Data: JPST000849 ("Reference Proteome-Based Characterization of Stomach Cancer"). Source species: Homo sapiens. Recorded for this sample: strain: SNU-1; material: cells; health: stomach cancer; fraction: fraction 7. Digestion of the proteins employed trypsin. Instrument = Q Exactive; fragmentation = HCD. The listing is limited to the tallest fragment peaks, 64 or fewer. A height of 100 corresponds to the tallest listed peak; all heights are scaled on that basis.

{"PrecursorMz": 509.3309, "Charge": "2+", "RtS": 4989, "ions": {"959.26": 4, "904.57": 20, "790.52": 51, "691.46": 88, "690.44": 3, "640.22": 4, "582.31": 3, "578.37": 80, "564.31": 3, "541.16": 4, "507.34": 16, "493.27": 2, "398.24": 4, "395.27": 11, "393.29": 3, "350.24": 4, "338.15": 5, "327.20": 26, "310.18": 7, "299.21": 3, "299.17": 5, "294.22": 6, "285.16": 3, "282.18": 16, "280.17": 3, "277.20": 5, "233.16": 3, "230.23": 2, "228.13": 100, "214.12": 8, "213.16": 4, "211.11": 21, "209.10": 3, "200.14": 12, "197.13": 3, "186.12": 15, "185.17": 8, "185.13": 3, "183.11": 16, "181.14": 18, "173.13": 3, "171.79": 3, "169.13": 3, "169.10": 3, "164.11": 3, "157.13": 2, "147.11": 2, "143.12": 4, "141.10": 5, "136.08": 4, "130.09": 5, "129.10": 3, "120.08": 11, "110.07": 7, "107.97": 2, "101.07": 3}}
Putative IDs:
  LNVLANVIR(+6) (confidence 0.99)
Modified residues: a heavy SILAC label on R9
Formula: C39[13C]6H82N14O12
Error: +3.4 ppm
Explained intensity: 78%
Backbone bonds with an ion: 8 of 8
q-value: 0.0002
Precursor neutral mass: 1016.647 Da
Order not shown by the fragments: none
Annotated peaks:
181.14 y1
294.22 y2
393.29 y3
507.34 y4
578.37 y5
691.46 y6
790.52 y7
904.57 y8
228.13 b2
327.20 b3
164.11 y1-NH3
277.20 y2-NH3
211.11 b2-NH3
310.18 b3-NH3
200.14 a2
299.21 a3
157.13 LA-CO internal
185.13 LA internal
185.17 VL-CO internal
186.12 NV-CO internal
213.16 VL internal
214.12 NV internal
285.16 ANV internal
299.17 LAN internal
398.24 NVLA internal